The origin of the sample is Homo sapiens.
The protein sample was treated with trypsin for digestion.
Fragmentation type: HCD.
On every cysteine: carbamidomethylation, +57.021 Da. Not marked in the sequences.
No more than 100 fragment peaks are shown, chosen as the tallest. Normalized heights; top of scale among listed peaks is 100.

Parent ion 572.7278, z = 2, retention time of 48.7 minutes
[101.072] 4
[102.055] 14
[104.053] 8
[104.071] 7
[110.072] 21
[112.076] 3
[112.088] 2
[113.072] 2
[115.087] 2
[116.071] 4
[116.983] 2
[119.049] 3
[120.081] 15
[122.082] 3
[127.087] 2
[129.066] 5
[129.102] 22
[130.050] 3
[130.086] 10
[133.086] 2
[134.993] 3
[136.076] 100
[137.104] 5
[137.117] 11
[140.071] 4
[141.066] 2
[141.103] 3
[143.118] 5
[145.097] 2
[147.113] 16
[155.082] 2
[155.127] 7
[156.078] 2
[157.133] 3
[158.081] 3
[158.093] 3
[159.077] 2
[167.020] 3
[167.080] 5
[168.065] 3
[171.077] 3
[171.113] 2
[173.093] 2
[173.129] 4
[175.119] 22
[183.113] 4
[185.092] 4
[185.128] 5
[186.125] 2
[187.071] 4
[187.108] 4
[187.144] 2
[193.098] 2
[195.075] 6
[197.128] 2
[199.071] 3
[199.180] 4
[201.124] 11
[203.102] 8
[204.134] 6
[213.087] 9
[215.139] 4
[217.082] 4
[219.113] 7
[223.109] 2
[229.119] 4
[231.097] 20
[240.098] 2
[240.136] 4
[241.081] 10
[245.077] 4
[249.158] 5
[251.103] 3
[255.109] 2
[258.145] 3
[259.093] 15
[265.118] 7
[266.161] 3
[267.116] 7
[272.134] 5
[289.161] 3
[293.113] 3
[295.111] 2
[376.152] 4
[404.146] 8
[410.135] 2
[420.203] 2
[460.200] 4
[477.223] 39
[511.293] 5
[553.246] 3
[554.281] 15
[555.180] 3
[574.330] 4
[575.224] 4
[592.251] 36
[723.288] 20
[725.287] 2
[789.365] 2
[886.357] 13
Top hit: EEYMN(+0.98)GMNR (prob. 0.99)
Molecular formula: C45H69N13O18S2 | Theoretical neutral mass: 1143.4325 Da | Error: +7.5 ppm | Explained intensity: 49% | Backbone bonds with an ion: 7 of 8 | Protein: Alpha-S1-casein (CSN1S1, P47710) | Protein positions: 43-51 | Measured neutral mass: 1143.441 Da | Residues whose order the peaks leave open: none
Fragment matches: a1 (102.06), immonium M (104.05), immonium R-NH3 (112.09), immonium Y (136.08), y1-NH3 (158.09), y1 (175.12), a2 (231.10), b2-H2O (241.08), b2 (259.09), internal EY-CO (265.12), internal YM-CO (267.12), y2-NH3 (272.13), y2 (289.16), internal EY (293.11), internal YM (295.11), b3-H2O (404.15), internal YMN(+0.98) (410.14), y3 (420.20), y4-NH3 (460.20), y4 (477.22), y5-NH3 (575.22), y5 (592.25), y6 (723.29), y7 (886.36)